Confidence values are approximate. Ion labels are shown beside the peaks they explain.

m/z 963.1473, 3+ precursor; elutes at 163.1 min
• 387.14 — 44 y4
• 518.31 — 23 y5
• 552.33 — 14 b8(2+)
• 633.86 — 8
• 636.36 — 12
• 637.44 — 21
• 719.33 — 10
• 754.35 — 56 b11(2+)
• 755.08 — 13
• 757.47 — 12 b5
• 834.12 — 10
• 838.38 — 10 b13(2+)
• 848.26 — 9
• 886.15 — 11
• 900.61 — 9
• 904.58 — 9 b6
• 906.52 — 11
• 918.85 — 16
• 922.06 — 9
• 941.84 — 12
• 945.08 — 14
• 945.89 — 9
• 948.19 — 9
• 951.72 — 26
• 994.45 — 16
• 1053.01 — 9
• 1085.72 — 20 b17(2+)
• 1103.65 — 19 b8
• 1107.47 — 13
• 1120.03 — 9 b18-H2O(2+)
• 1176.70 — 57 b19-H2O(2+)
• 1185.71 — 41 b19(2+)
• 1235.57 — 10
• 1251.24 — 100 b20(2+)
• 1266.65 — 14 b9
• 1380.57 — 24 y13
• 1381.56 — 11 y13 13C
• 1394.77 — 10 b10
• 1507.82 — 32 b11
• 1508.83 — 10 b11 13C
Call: [TMT6plex]-DLLSVFQAYQLPADDYTSLMPVGD
Estimated probability: 90%
PTMs: a TMT 6/10/11-plex tag on the N-terminus
Elemental formula: C128[13C]4H200N27[15N]O42S
Bonds covered: 10 of 23
Protein match: Epithelial splicing regulatory protein 2 (ESRP2, Q9H6T0)
Position in protein: 689-712
Precursor neutral mass: 2886.420 Da
Specificity: one end was not made by the enzyme
Residues the ladder does not order: D1-V5, Q7-A8, P12-A13, D14-T17, S18-L19, P21-D24

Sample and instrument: Biological source: Homo sapiens. Experimental condition: fraction: 2. Enzymatic digestion was performed using trypsin. MS/MS on Orbitrap Fusion Lumos, fragmentation by CID. Low-resolution MS/MS; allow 0.5 m/z on fragment masses.